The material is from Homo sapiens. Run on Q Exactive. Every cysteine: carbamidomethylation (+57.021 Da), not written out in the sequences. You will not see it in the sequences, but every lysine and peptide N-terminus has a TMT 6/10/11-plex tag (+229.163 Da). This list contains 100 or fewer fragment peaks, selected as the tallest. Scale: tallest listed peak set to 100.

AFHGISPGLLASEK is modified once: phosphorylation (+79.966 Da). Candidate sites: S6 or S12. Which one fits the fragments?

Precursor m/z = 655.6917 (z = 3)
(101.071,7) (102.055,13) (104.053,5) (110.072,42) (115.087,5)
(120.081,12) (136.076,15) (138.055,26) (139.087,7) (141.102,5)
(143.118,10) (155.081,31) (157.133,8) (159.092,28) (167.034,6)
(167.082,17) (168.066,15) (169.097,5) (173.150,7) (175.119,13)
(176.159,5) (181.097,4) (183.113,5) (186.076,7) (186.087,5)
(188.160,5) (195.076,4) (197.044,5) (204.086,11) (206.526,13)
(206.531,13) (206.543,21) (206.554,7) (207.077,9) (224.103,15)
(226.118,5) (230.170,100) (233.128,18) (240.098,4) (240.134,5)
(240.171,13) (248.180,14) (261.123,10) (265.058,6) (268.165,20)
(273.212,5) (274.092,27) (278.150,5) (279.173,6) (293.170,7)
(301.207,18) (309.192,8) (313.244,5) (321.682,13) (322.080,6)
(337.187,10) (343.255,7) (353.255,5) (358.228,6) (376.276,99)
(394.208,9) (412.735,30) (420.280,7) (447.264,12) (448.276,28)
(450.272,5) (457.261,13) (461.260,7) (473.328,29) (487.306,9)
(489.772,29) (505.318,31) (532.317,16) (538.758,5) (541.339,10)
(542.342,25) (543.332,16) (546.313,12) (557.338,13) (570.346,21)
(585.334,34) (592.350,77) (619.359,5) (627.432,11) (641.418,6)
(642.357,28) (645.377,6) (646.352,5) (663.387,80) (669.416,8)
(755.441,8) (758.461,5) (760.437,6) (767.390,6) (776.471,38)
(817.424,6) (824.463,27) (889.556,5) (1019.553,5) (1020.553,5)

The modification resides on S6; written in full, AFHGIS[+79.9663]PGLLASEK. Judged by y3+ at 592.350, y4+ at 663.387 and y5+ at 776.471, the fit is to S6 and not to S12.

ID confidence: firm
Assigned peaks:
  102.06 Imm-E
  110.07 Imm-H
  120.08 Imm-F
  155.08 PG internal
  230.17 tag ion
  265.06 S[+79.9663]P internal
  268.17 PGL internal
  273.21 a1+
  293.17 b3++
  301.21 b1+
  321.68 b4++
  322.08 S[+79.9663]PG internal
  376.28 y1+
  412.74 b6-H3PO4++
  420.28 a2+
  448.28 b2+
  461.26 b7-H3PO4++
  487.31 y2-H2O+
  489.77 b8-H3PO4++
  505.32 y2+
  538.76 b8++
  546.31 b9-H3PO4++
  557.34 a3+
  585.33 b3+
  592.35 y3+
  642.36 b4+
  645.38 y4-H2O+
  663.39 y4+
  755.44 b5+
  758.46 y5-H2O+
  776.47 y5+
  824.46 b6-H3PO4+
  889.56 y6+